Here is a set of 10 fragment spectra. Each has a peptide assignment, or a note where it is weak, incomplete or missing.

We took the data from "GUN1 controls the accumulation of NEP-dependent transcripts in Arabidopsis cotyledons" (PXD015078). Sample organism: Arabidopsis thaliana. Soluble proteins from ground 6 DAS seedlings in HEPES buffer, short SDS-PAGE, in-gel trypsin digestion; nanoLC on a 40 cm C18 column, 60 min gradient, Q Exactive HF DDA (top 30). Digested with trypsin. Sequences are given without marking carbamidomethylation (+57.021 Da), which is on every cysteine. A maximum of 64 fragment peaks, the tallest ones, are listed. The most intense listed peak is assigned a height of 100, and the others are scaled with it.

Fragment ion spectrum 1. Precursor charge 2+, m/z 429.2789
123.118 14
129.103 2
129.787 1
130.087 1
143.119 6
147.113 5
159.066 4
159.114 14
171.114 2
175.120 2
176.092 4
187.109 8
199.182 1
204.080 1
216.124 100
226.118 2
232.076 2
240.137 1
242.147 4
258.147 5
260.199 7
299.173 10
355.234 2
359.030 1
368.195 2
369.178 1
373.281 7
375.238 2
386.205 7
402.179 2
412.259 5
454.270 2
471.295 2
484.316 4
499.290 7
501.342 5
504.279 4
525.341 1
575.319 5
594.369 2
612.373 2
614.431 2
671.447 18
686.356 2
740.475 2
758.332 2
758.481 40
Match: VSGLQLLK
P(correct): 99%
PTMs: none
Ions assigned:
* 129.103 = y1-18
* 130.087 = y1-17
* 147.113 = y1
* 159.114 = a2
* 187.109 = b2
* 226.118 = b3-18
* 240.137 = int. SGL-18
* 258.147 = int. SGL
* 260.199 = y2
* 299.173 = int. GLQ
* 355.234 = int. LQL
* 373.281 = y3
* 386.205 = int. SGLQ
* 412.259 = int. GLQL
* 484.316 = y4-17
* 501.342 = y4
* 614.431 = y5
* 671.447 = y6
* 740.475 = y7-18
* 758.481 = y7

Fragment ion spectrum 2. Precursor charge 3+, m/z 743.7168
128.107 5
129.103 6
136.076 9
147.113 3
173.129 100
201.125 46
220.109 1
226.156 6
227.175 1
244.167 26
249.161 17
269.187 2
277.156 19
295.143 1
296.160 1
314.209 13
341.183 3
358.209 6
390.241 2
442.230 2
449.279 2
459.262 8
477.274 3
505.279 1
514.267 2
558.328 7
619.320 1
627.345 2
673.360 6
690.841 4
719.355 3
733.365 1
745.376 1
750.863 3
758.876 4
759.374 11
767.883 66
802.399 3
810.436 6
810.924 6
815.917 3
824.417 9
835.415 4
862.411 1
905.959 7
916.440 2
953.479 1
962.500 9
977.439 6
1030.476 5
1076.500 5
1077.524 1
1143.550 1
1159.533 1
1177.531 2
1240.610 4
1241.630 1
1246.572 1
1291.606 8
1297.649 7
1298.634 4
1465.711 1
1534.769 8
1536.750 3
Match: no confident match

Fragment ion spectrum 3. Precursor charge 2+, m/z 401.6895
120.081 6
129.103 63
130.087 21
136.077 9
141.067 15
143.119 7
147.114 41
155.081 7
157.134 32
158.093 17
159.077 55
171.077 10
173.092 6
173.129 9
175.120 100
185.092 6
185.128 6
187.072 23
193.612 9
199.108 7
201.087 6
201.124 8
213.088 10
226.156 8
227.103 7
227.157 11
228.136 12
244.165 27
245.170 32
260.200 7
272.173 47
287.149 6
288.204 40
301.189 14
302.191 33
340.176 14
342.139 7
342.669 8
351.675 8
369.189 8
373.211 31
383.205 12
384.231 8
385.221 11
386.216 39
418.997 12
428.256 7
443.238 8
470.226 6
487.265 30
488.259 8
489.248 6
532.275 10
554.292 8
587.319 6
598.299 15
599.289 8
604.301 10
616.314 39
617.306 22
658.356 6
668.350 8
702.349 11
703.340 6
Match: DAETPNR
P(correct): 80%
Ions assigned:
* 158.093 = y1-17
* 159.077 = a2
* 175.120 = y1
* 187.072 = b2
* 369.189 = y3-17
* 386.216 = y3
* 487.265 = y4
* 598.299 = y5-18
* 599.289 = y5-17
* 616.314 = y5

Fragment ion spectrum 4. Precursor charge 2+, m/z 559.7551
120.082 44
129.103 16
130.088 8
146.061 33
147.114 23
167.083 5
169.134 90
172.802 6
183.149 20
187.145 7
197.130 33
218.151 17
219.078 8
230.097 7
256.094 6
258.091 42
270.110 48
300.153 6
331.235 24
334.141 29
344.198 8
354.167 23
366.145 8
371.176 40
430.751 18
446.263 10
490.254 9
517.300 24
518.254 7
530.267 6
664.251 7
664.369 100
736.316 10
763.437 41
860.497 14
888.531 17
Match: no confident match

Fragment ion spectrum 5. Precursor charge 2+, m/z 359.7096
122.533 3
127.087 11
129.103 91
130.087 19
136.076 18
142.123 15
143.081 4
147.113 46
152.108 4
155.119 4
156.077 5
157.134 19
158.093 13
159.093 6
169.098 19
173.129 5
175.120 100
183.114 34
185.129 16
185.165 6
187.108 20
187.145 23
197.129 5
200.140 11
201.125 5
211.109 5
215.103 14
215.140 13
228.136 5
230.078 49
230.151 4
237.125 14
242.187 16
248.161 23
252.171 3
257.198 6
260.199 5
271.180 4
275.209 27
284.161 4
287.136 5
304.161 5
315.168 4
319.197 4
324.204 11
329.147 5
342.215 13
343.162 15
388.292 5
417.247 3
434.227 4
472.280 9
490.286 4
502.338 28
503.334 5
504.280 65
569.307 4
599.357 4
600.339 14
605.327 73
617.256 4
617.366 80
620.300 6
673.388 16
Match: ITQGATK
P(correct): 80%
Ions assigned:
* 129.103 = y1-18
* 130.087 = y1-17
* 147.113 = y1
* 187.145 = a2
* 197.129 = b2-18
* 215.140 = b2
* 230.151 = y2-18
* 248.161 = y2
* 287.136 = int. TQG
* 319.197 = y3
* 504.280 = y5
* 605.327 = y6

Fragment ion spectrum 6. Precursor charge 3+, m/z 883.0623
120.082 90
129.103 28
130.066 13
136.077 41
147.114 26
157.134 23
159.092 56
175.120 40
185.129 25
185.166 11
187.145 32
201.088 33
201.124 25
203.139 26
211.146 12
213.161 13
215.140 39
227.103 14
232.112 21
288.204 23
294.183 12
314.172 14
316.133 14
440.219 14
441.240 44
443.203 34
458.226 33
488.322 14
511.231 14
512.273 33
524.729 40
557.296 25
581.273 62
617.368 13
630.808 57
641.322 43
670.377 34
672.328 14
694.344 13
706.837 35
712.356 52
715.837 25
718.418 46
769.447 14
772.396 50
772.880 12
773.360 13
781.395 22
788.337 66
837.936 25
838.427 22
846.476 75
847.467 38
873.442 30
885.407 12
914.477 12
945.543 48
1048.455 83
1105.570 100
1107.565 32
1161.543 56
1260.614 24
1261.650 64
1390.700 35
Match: unidentified

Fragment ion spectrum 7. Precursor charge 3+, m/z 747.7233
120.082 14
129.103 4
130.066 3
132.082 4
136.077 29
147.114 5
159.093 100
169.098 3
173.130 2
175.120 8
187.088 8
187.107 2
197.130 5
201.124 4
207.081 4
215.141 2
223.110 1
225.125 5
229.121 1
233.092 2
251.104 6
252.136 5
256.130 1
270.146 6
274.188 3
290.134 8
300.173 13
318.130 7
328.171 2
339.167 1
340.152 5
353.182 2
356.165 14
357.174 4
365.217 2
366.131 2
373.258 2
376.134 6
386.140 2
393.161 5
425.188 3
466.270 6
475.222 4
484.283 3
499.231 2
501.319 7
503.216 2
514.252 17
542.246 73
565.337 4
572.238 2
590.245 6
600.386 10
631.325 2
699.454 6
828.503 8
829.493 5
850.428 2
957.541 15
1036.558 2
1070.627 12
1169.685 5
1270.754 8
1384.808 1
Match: not identified

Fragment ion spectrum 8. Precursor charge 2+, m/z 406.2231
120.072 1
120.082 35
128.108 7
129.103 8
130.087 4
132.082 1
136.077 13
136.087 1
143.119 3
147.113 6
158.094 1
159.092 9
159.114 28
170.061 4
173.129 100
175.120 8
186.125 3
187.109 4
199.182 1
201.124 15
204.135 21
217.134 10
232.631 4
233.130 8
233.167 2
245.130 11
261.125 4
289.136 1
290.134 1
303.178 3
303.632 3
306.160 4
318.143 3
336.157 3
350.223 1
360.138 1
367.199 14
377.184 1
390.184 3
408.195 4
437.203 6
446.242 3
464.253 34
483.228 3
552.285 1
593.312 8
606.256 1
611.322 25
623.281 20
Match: SIFPYGK
P(correct): 80%
Ions assigned:
* 120.082 = imm F
* 129.103 = y1-18
* 130.087 = y1-17
* 136.077 = imm Y
* 147.113 = y1
* 173.129 = a2
* 186.125 = y2-18
* 187.109 = y2-17
* 201.124 = b2
* 204.135 = y2
* 217.134 = int. FP-28
* 232.631 = y4^2
* 233.130 = int. PY-28
* 245.130 = int. FP
* 261.125 = int. PY
* 306.160 = y5^2
* 367.199 = y3
* 408.195 = int. FPY
* 446.242 = y4-18
* 464.253 = y4
* 611.322 = y5

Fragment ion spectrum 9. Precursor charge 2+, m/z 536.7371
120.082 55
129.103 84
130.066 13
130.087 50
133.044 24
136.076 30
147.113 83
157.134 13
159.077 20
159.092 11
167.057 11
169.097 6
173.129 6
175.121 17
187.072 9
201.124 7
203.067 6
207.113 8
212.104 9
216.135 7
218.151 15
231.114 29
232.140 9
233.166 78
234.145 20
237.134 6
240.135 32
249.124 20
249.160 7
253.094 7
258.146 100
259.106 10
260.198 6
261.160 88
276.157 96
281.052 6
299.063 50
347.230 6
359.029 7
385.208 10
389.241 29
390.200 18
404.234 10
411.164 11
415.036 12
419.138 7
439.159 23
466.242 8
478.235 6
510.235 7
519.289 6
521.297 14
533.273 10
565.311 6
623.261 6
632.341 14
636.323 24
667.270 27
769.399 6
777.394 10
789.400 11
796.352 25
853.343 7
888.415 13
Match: EFCDSSISK
P(correct): 95%
PTMs: only the fixed ones; Protein match: DNA-directed RNA polymerase subunit beta'' (rpoC2, P56764); Residues: 1362-1370
Ions assigned:
* 120.082 = imm F
* 129.103 = y1-18
* 130.087 = y1-17
* 133.044 = imm C(cam)
* 147.113 = y1
* 216.135 = y2-18
* 234.145 = y2
* 249.124 = a2
* 259.106 = b2-18
* 347.230 = y3
* 419.138 = b3-18
* 521.297 = y5
* 636.323 = y6
* 796.352 = y7

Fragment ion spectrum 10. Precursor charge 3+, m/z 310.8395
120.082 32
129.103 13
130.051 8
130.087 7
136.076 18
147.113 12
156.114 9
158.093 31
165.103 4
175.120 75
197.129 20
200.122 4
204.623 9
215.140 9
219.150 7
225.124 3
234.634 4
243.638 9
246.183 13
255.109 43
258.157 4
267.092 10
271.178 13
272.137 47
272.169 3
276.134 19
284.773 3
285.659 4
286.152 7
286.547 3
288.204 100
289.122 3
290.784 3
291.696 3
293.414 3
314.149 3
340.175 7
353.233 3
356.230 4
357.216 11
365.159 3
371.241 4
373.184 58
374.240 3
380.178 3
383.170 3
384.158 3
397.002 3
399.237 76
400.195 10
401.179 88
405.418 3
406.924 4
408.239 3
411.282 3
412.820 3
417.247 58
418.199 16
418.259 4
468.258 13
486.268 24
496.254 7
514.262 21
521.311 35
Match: DREIELR
P(correct): 90%
PTMs: none
Ions assigned:
* 158.093 = y1-17
* 175.120 = y1
* 200.122 = y3-18^2
* 255.109 = b2-17
* 258.157 = int. RE-28
* 271.178 = y2-17
* 272.137 = b2
* 286.152 = int. RE
* 288.204 = y2
* 373.184 = a3
* 383.170 = b3-18
* 384.158 = b3-17
* 399.237 = y3-18
* 401.179 = b3
* 408.239 = y6^2
* 417.247 = y3
* 486.268 = a4
* 496.254 = b4-18
* 514.262 = b4